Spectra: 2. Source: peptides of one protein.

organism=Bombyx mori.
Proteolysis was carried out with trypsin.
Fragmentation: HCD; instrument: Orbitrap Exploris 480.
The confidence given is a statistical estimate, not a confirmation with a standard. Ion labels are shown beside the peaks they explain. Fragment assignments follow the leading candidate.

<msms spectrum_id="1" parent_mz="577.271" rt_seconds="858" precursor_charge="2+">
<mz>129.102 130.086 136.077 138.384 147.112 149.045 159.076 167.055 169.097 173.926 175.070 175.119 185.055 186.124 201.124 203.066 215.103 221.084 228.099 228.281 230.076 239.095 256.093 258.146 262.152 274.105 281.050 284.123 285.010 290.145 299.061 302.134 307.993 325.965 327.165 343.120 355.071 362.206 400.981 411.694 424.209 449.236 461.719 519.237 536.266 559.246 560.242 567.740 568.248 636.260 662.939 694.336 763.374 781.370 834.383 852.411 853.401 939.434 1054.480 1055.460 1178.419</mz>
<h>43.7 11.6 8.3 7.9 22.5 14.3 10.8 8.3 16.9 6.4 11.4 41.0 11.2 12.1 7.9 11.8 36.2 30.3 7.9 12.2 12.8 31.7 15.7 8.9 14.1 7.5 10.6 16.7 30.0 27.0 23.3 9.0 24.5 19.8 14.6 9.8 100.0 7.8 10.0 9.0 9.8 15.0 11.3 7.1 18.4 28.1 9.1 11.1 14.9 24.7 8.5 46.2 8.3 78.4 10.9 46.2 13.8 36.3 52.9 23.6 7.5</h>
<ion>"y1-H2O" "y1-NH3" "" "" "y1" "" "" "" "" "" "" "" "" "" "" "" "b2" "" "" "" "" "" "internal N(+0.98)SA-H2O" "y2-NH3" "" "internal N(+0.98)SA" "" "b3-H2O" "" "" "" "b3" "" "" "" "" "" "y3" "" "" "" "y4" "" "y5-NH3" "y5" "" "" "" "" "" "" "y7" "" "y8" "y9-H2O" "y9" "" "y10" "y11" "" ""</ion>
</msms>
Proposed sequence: VN(+0.98)SASGTSSSQK, 99%

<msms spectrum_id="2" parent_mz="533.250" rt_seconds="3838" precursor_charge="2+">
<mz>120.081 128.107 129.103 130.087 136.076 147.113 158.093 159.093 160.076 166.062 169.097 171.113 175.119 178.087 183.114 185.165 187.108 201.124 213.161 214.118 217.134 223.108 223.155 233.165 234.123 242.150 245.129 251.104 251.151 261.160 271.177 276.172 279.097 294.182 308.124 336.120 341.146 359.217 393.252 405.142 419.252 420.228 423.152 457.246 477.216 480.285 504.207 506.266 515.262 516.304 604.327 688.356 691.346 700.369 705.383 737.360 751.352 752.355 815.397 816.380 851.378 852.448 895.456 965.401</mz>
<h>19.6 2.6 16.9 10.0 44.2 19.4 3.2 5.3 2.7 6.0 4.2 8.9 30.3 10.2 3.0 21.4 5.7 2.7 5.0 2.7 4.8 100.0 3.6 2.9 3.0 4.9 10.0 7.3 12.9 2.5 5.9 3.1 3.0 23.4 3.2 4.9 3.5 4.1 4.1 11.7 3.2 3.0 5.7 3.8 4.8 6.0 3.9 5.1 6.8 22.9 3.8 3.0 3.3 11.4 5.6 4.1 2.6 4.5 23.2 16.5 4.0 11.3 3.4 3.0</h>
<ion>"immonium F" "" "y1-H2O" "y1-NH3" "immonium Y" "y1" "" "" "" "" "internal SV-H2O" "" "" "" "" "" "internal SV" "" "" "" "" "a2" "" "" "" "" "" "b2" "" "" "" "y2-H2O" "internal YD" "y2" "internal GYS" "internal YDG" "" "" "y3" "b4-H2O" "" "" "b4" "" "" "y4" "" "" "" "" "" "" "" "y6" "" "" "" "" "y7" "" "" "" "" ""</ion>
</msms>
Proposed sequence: SYDGYSVFK, 99%

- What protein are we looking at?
  Carboxylic ester hydrolase (JHE, Q8WSJ5).

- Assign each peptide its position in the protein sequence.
  SYDGYSVFK (452-460), VNSASGTSSSQK (482-493).

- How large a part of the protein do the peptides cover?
  Residue count: 21 covered of 570 total (4%).